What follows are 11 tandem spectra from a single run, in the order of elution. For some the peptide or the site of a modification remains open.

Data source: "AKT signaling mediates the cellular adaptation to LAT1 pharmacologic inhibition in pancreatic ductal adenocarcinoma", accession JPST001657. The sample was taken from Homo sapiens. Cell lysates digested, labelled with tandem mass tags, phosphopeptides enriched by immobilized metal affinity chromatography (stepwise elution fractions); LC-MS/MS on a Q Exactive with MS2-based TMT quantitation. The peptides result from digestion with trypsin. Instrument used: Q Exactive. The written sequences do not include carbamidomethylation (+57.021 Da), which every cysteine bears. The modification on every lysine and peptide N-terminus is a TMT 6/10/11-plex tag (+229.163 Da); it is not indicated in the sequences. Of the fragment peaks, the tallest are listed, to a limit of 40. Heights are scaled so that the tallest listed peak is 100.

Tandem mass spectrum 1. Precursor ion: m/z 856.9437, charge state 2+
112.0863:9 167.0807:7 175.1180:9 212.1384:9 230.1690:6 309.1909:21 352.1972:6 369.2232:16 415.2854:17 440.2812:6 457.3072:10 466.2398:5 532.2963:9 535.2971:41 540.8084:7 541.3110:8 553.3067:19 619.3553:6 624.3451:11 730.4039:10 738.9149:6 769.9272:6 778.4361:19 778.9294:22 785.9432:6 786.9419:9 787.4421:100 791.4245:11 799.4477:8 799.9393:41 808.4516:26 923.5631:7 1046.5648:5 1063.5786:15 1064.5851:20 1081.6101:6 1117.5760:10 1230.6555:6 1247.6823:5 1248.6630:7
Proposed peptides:
1. ARPAPSRDPS[+79.9663]PPR (prob. 90%)
Cleavages seen: 4 of 12 | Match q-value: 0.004 | Protein match: Nucleolar MIF4G domain-containing protein 1 (NOM1, Q5C9Z4) | Residues the ladder does not order: A1-R2, P3-D8, P9-S10
Fragment annotation: 175.1180 y1, 369.2232 y3, 457.3072 b2, 540.8084 b8²⁺, 352.1972 y3-NH3, 535.2971 y5-H3PO4, 440.2812 b2-NH3, 1063.5786 b8-NH3, 532.2963 b8-NH3²⁺, 112.0863 immonium R-NH3, 230.1690 intact tag, 541.3110 b8²⁺ iso1

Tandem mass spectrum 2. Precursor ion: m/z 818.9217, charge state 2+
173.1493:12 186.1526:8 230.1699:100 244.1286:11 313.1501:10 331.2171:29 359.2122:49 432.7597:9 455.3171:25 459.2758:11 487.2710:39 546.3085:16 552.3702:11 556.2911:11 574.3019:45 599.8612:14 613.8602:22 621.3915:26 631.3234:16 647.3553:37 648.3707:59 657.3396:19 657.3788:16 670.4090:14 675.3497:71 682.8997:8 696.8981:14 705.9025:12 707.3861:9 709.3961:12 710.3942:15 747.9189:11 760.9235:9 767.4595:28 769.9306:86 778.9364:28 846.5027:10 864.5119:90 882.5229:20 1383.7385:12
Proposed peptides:
1. EQSTPPKS[+79.9663]PQ (prob. 99%)
Cleavages seen: 6 of 9 | Protein match: La-related protein 4B (LARP4B, Q92615) | Residues the ladder does not order: P5-K7, P9-Q10
Fragment annotation: 244.1286 y2, 359.2122 b1, 487.2710 b2, 574.3019 b3, 675.3497 b4, 613.8602 b7²⁺, 313.1501 y3-H3PO4, 670.4090 y4-H3PO4, 767.4595 y5-H3PO4, 864.5119 y6-H3PO4, 432.7597 y6-H3PO4²⁺, 556.2911 b3-H2O, 657.3396 b4-H2O, 648.3707 b8-H3PO4²⁺, 696.8981 b9-H3PO4²⁺, 331.2171 a1, 459.2758 a2, 546.3085 a3, 647.3553 a4, 769.9306 precursor-H3PO4²⁺, 455.3171 int. PK, 552.3702 int. PPK, 230.1699 intact tag

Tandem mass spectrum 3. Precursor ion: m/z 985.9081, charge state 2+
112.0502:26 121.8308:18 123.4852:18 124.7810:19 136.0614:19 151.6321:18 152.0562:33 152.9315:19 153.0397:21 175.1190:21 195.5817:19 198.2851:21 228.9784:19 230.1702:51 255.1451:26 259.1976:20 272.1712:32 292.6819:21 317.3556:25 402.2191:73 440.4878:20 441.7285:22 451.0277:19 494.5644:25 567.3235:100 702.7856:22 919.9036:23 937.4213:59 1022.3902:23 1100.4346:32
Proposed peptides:
1. GDQCCYSHS[+79.9663]PPTPR (prob. 85%)
Cleavages seen: 5 of 13 | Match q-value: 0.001 | Protein match: tRNA (guanine(26)-N(2))-dimethyltransferase (TRMT1, Q9NXH9) | Residues the ladder does not order: G1-D2, Q3-S7, H8-S9, P10-T12
Fragment annotation: 175.1190 y1, 272.1712 y2, 567.3235 y5, 402.2191 b2, 1100.4346 b7, 255.1451 y2-NH3, 259.1976 a1, 230.1702 intact tag

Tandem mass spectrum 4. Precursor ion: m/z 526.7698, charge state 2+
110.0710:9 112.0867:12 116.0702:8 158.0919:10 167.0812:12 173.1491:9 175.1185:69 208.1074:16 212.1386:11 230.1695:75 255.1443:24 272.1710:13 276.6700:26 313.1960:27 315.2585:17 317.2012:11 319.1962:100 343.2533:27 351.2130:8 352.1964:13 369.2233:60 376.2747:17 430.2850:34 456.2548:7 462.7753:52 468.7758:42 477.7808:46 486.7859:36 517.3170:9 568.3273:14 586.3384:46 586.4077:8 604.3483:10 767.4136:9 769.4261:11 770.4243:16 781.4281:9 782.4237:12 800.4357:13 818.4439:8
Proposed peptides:
1. LSSS[+79.9663]PPR (prob. 85%)
2. LSS[+79.9663]SPPR (prob. 10%)
The doubt is over which residue is modified.
Cleavages seen: 6 of 6 | Residues the ladder does not order: none
Fragment annotation (top candidate): 175.1185 y1, 272.1710 y2, 369.2233 y3, 343.2533 b1, 430.2850 b2, 517.3170 b3, 158.0919 y1-NH3, 255.1443 y2-NH3, 351.2130 y3-H2O, 352.1964 y3-NH3, 586.3384 b4-H3PO4, 315.2585 a1, 477.7808 precursor-H3PO4²⁺, 112.0867 immonium R-NH3, 230.1695 intact tag

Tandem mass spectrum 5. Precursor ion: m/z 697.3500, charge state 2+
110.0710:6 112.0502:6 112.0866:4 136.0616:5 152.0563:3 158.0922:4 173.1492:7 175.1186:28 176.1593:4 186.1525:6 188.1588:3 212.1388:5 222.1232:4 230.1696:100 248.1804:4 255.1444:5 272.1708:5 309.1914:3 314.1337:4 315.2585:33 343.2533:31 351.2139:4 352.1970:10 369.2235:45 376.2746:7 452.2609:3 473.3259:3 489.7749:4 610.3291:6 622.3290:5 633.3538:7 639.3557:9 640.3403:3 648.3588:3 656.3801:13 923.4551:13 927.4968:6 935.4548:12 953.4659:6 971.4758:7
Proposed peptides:
1. IPTDTST[+79.9663]PPR (prob. 90%)
Cleavages seen: 5 of 9 | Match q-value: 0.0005 | Protein match: Circadian locomoter output cycles protein kaput (CLOCK, O15516) | Residues the ladder does not order: P2-D4, T5-T7
Fragment annotation: 175.1186 y1, 272.1708 y2, 369.2235 y3, 343.2533 b1, 656.3801 b4, 158.0922 y1-NH3, 255.1444 y2-NH3, 351.2139 y3-H2O, 352.1970 y3-NH3, 452.2609 y4-H3PO4, 640.3403 y6-H3PO4, 953.4659 y9-H3PO4, 927.4968 b7-H3PO4, 315.2585 a1, 648.3588 precursor-H3PO4²⁺, 314.1337 int. PTD, 112.0866 immonium R-NH3, 230.1696 intact tag

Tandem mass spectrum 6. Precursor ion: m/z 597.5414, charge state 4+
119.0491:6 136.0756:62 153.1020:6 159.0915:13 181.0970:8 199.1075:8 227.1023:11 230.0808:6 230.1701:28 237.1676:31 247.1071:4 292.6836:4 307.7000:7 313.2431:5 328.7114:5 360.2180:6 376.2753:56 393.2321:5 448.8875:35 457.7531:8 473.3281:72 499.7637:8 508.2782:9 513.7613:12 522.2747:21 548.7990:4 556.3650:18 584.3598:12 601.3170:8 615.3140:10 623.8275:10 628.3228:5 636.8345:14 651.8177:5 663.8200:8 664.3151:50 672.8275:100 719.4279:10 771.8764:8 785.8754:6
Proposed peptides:
1. RNREEEWDPEYT[+79.9663]PK (prob. 99%)
Cleavages seen: 9 of 13 | Protein match: Thyroid hormone receptor-associated protein 3 (THRAP3, Q9Y2W1) | Residues the ladder does not order: R1-R3, P9-E10, Y11-T12
Fragment annotation: 376.2753 y1, 473.3281 y2, 237.1676 y2²⁺, 328.7114 b3²⁺, 393.2321 b4²⁺, 457.7531 b5²⁺, 522.2747 b6²⁺, 615.3140 b7²⁺, 672.8275 b8²⁺, 448.8875 b8³⁺, 785.8754 b10²⁺, 556.3650 y3-H3PO4, 719.4279 y4-H3PO4, 360.2180 y4-H3PO4²⁺, 513.7613 b6-NH3²⁺, 663.8200 b8-H2O²⁺, 664.3151 b8-NH3²⁺, 199.1075 int. PE-CO, 227.1023 int. PE, 136.0756 immonium Y, 159.0915 immonium W, 230.1701 intact tag

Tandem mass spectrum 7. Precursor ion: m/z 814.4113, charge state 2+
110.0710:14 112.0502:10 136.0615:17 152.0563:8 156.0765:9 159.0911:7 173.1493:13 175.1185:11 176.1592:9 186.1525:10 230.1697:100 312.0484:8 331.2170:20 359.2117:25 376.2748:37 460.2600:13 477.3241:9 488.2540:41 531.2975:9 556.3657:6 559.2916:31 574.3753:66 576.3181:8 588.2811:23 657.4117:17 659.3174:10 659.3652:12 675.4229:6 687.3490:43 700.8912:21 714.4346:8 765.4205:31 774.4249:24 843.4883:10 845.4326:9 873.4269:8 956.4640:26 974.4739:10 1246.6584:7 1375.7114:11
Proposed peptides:
1. EEAQWT[+79.9663]PTK (prob. 99%)
Cleavages seen: 8 of 8 | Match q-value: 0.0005 | Protein match: Centrosomal protein of 170 kDa (CEP170, Q5SW79) | Residues the ladder does not order: none
Fragment annotation: 376.2748 y1, 477.3241 y2, 574.3753 y3, 359.2117 b1, 488.2540 b2, 559.2916 b3, 687.3490 b4, 873.4269 b5, 556.3657 y3-H2O, 657.4117 y4-H3PO4, 843.4883 y5-H3PO4, 956.4640 b6-H3PO4, 331.2170 a1, 460.2600 a2, 531.2975 a3, 845.4326 a5, 765.4205 precursor-H3PO4²⁺, 159.0911 immonium W, 230.1697 intact tag

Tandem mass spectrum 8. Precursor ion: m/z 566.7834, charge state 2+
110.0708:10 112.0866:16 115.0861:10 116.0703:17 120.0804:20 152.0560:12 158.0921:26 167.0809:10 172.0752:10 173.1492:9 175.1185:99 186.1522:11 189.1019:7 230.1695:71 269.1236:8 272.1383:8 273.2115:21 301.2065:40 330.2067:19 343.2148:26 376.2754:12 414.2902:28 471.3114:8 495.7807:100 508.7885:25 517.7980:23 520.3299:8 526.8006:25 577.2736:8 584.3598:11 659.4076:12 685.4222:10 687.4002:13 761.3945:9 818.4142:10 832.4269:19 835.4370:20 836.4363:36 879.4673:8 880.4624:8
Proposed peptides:
1. ALTS[+79.9663]FER (prob. 70%)
2. ALT[+79.9663]SFER (prob. 25%)
The doubt is over which residue is modified.
Protein match: Trifunctional enzyme subunit alpha, mitochondrial (HADHA, P40939)
Fragment annotation (top candidate): 175.1185 y1, 301.2065 b1, 414.2902 b2, 158.0921 y1-NH3, 584.3598 b4-H3PO4, 273.2115 a1, 517.7980 precursor-H3PO4²⁺, 112.0866 immonium R-NH3, 120.0804 immonium F, 230.1695 intact tag

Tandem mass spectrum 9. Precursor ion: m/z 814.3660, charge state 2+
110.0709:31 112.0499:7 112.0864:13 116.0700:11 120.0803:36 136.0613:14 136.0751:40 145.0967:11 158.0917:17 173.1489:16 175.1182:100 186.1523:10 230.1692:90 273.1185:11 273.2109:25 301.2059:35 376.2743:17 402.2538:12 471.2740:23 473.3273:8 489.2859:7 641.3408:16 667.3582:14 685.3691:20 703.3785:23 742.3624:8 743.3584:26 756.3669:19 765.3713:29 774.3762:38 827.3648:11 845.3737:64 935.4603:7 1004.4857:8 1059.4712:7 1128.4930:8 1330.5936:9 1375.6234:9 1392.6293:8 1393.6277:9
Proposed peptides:
1. ATS[+79.9663]VDYSSFADR (prob. 85%)
2. ATSVDYS[+79.9663]SFADR (prob. 15%)
The doubt is over which residue is modified.
Cleavages seen: 5 of 11 | Protein match: Isoform 2 of C2 domain-containing protein 5 (C2CD5, Q86YS7-2) | Residues the ladder does not order: V4-D5, Y6-D11
Fragment annotation (top candidate): 175.1182 y1, 845.3737 y7, 1059.4712 y9, 301.2059 b1, 402.2538 b2, 158.0917 y1-NH3, 273.1185 y2-NH3, 827.3648 y7-H2O, 1128.4930 y10-H3PO4, 471.2740 b3-H3PO4, 685.3691 b5-H3PO4, 935.4603 b7-H3PO4, 273.2109 a1, 765.3713 precursor-H3PO4²⁺, 112.0864 immonium R-NH3, 120.0803 immonium F, 136.0751 immonium Y, 230.1692 intact tag

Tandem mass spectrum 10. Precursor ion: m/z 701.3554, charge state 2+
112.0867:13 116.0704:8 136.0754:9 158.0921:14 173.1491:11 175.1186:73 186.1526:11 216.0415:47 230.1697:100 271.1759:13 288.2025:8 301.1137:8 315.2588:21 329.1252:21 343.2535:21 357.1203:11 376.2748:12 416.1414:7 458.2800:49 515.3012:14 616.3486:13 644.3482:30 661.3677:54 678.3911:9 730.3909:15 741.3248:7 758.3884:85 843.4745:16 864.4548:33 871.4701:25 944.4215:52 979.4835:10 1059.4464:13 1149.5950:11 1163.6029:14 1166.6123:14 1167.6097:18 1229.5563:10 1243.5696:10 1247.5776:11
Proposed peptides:
1. LDGENIY[+79.9663]IR (prob. 99%)
Cleavages seen: 8 of 8 | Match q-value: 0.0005 | Protein match: Protein 4.1 (EPB41, P11171) | Residues the ladder does not order: none
Fragment annotation: 175.1186 y1, 288.2025 y2, 944.4215 y7, 1059.4464 y8, 343.2535 b1, 458.2800 b2, 515.3012 b3, 644.3482 b4, 758.3884 b5, 871.4701 b6, 158.0921 y1-NH3, 271.1759 y2-NH3, 741.3248 y5-NH3, 315.2588 a1, 616.3486 a4, 730.3909 a5, 843.4745 a6, 301.1137 int. GEN, 329.1252 int. IY[+79.9663]-CO, 357.1203 int. IY[+79.9663], 416.1414 int. DGEN, 112.0867 immonium R-NH3, 136.0754 immonium Y, 216.0415 immonium Y(ph), 230.1697 intact tag

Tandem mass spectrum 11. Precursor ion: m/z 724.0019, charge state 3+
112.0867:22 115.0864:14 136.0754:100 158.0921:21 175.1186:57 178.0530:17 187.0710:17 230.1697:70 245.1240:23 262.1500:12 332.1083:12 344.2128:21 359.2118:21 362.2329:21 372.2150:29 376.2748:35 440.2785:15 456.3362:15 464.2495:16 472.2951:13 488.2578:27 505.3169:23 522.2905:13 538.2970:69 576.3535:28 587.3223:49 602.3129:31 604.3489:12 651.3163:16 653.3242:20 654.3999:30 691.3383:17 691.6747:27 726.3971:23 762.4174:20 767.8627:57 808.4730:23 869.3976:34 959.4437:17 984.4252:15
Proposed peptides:
1. ELDRYS[+79.9663]LDSEDLYSR (prob. 99%)
Cleavages seen: 10 of 14 | Protein match: SH3 and multiple ankyrin repeat domains protein 2 (SHANK2, Q9UPX8) | Residues the ladder does not order: Y5-L7, S9-E10, L12-Y13
Fragment annotation: 175.1186 y1, 262.1500 y2, 538.2970 y4, 653.3242 y5, 869.3976 y7, 984.4252 y8, 359.2118 b1, 472.2951 b2, 587.3223 b3, 372.2150 b4²⁺, 158.0921 y1-NH3, 245.1240 y2-NH3, 726.3971 b4-NH3, 488.2578 b6-H3PO4²⁺, 602.3129 b8-H3PO4²⁺, 767.8627 b11-H3PO4²⁺, 691.3383 precursor-H3PO4³⁺, 332.1083 int. DSE, 112.0867 immonium R-NH3, 136.0754 immonium Y, 230.1697 intact tag, 691.6747 precursor-H3PO4³⁺ iso1